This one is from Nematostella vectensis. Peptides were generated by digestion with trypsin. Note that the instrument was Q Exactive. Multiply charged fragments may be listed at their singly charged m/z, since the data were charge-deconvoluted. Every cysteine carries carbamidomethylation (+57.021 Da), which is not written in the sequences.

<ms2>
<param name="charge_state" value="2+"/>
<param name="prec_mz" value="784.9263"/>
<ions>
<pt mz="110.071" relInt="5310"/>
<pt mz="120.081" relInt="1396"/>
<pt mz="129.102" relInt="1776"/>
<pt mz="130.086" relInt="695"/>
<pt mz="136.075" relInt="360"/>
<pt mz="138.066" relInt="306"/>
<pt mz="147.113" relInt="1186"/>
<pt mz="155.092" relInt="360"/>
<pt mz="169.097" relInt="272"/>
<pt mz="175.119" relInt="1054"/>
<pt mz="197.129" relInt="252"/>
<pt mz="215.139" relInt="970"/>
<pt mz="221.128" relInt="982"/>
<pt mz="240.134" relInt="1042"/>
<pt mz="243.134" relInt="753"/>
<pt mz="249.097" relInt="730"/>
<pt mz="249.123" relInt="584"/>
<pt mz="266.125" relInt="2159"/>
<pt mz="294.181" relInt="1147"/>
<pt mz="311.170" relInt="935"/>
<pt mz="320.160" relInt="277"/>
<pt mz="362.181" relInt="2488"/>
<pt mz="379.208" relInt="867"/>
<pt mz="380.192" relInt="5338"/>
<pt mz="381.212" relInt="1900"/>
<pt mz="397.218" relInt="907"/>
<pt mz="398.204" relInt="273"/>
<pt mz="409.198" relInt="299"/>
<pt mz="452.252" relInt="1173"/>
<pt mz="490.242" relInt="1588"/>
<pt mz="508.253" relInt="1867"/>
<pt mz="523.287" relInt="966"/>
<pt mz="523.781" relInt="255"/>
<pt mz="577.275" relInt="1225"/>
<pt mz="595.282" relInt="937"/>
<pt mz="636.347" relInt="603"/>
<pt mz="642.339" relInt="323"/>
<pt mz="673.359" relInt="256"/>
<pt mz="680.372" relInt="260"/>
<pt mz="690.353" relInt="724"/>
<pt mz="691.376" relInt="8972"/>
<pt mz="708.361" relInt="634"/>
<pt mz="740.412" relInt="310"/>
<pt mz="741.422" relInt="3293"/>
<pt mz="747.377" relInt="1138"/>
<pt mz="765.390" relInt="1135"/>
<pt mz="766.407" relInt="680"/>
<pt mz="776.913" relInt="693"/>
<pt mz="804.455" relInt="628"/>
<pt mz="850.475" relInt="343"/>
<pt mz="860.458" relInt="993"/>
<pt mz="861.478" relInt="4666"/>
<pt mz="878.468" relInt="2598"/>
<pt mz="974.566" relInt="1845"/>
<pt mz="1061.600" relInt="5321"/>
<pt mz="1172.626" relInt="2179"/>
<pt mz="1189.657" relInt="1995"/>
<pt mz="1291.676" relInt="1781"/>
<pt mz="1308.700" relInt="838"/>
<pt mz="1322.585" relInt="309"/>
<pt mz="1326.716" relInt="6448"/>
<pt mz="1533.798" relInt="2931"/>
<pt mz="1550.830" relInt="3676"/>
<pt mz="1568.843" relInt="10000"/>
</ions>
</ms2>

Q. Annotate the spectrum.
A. 147.113: y1, 294.181: y2, 381.212: y3, 452.252: y4, 523.287: y5, 691.376: y7, 804.455: y8, 861.478: y9, 974.566: y10, 1061.600: y11, 1189.657: y12, 1326.716: y13, 243.134: b2, 380.192: b3, 508.253: b4, 595.282: b5, 708.361: b6, 765.390: b7, 878.468: b8, 523.781: b10^2, 129.102: y1-H2O, 130.086: y1-NH3, 673.359: y7-H2O, 1172.626: y12-NH3, 1308.700: y13-H2O, 362.181: b3-H2O, 490.242: b4-H2O, 577.275: b5-H2O, 690.353: b6-H2O, 747.377: b7-H2O, 860.458: b8-H2O, 215.139: a2, 680.372: a6, 850.475: a8, 1568.843: parent, 169.097: PA internal, 240.134: PAA internal, 266.125: HQ internal, 311.170: PAAA internal, 379.208: LHQ internal, 398.204: PAAAS internal, 110.071: H immonium, 120.081: F immonium

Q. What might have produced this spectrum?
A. ELHQSLGIPAAASFK, firm, 99%

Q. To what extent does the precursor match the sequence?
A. The calculated value is m/z 784.9252, and the resulting error is +1.4 ppm.

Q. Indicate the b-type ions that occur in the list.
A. b2, b3, b4, b5, b6, b7, b8 and b10.

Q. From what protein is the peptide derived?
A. Bifunctional purine biosynthesis protein ATIC (NEMVEDRAFT_v1g170139, A7SFU6), residues 255 to 269.

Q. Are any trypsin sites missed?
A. None were missed.